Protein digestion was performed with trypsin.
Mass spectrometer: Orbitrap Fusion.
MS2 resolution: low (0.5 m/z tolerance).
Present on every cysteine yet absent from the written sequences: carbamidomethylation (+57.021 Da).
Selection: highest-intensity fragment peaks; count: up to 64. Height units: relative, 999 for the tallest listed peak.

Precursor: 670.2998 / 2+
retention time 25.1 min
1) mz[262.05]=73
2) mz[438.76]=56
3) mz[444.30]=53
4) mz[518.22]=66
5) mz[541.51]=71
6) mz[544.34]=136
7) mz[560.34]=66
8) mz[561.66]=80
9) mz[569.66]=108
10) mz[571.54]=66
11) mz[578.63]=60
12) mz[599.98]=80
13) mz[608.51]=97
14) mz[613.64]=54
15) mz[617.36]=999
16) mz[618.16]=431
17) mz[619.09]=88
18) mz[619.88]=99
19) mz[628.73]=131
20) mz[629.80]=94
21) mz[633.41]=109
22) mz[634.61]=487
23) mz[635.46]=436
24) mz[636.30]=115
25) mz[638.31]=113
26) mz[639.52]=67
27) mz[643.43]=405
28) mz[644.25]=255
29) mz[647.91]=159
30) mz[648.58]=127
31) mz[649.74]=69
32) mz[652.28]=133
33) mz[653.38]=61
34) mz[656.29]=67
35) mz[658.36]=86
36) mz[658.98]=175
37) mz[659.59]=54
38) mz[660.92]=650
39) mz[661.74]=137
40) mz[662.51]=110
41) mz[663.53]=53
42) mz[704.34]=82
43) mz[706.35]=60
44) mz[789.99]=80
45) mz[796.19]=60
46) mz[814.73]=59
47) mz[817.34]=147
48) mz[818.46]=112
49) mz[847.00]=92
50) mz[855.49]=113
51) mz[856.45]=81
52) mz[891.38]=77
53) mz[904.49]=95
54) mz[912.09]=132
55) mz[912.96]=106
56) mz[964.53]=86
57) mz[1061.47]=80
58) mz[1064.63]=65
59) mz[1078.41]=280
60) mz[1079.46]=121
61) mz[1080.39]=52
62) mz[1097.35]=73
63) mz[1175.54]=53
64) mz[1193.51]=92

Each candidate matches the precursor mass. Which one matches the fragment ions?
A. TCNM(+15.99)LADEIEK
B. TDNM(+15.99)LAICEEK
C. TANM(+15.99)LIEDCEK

A, which is TCNM(+15.99)LADEIEK.

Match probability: 0.99
Annotated peaks: y4 (518.22), y5 (633.41), y6 (704.34), y7 (817.34), y8 (964.53), y9 (1078.41), y10++ (619.88), b2 (262.05), b9 (1064.63), b10 (1193.51), y9-NH3 (1061.47), b10-H2O (1175.54), parent-H2O++ (660.92), y9 iso1 (1079.46)